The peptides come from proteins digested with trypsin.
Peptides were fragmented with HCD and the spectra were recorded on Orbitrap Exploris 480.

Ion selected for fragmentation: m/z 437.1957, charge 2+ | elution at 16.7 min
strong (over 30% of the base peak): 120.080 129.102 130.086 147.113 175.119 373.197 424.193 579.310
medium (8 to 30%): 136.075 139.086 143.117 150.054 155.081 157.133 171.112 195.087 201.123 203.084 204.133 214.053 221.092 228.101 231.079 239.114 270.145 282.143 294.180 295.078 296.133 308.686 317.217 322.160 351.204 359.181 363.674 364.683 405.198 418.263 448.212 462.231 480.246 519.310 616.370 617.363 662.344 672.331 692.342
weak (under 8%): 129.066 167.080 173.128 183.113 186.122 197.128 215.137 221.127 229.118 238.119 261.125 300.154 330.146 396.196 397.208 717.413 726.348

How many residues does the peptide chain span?
Residue count: 7.

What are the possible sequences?
#1 M(+15.99)M(+15.99)VEGFK (confident)

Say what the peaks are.
129.102: y1-H2O, 147.113: y1, 130.086: y1-NH3, 120.080: immonium F, 579.310: y5, 480.246: y4, 351.204: y3, 405.198: prec-CH4SO^2, 231.079: b2-CH4SO, 295.078: b2, 462.231: y4-H2O, 363.674: y6^2, 294.180: y2, 330.146: b3-CH4SO, 726.348: y6
Probably mixed in: THGQPATPTTLGK, charge 3, m/z 436.90; its peaks: 204.133: y2, 239.114: b2, 296.133: b3, 317.217: y3, 418.263: y4, 424.193: b4, 519.310: y5, 717.413: y7